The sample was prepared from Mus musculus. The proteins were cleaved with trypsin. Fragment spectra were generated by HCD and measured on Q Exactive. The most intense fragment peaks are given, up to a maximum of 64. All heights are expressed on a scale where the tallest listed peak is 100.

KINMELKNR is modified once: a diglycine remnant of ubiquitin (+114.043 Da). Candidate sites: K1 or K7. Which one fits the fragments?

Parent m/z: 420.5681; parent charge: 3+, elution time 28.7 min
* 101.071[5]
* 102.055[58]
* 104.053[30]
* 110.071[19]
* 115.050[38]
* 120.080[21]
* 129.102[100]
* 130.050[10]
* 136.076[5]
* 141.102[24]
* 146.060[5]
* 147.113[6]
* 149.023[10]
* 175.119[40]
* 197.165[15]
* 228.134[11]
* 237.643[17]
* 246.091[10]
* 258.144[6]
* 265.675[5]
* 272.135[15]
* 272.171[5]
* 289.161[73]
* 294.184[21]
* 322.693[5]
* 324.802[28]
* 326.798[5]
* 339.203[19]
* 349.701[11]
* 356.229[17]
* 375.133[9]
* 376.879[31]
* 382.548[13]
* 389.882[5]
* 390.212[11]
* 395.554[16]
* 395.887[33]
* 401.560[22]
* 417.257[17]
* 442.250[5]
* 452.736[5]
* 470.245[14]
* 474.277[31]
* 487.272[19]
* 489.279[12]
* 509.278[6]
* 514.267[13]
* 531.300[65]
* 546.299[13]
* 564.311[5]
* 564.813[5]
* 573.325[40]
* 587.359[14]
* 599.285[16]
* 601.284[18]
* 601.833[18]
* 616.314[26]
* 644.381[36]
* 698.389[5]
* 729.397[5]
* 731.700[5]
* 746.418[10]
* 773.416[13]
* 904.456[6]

The location is K7: KINMELK(+114.04)NR. What is seen for y3 at 531.300, b5 at 616.314 and y4 at 644.381 fits K7 and does not fit K1.

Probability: 0.99
What each peak is: 102.055 immonium E, 104.053 immonium M, 175.119 y1, 272.135 y2-17, 289.161 y2, 322.693 y4^2, 339.203 b3-17, 356.229 b3, 375.133 int. NME, 452.736 y6^2, 470.245 b4-17, 487.272 b4, 514.267 y3-17, 531.300 y3, 599.285 b5-17, 616.314 b5, 644.381 y4, 729.397 b6, 773.416 y5, 904.456 y6